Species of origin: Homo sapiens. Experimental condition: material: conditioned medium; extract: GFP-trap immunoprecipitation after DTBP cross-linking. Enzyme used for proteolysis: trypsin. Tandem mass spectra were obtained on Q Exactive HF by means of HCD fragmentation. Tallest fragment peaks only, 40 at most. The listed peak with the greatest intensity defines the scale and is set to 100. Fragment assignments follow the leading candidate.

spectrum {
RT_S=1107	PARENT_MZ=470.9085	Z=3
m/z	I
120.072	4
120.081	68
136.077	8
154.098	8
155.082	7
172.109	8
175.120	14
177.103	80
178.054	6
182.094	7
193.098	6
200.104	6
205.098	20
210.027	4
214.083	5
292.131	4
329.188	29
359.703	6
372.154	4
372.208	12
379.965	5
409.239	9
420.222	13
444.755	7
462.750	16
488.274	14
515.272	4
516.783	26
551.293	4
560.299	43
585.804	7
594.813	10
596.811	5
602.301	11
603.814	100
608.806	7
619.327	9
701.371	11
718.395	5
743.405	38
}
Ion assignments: {"y1+": 175.120, "y6+": 619.327, "y7+": 718.395, "y7++": 359.703, "y8++": 409.239, "y9++": 444.755, "y10++": 488.274, "y11++": 516.783, "y12++": 560.299, "y13++": 603.814, "b2+": 205.098, "b3+": 292.131, "y5-NH3+": 515.272, "y6-NH3+": 602.301, "y7-NH3+": 701.371, "y12-H2O++": 551.293, "y13-H2O++": 594.813, "a2+": 177.103, "immonium F": 120.081}
Candidate: GFSSGSAVVSGGSRR
How sure: high, 99%
Error: +1.8 ppm
Explained intensity: 68%
Bond coverage: 9 of 14
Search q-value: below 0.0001
Measured neutral mass: 1409.704 Da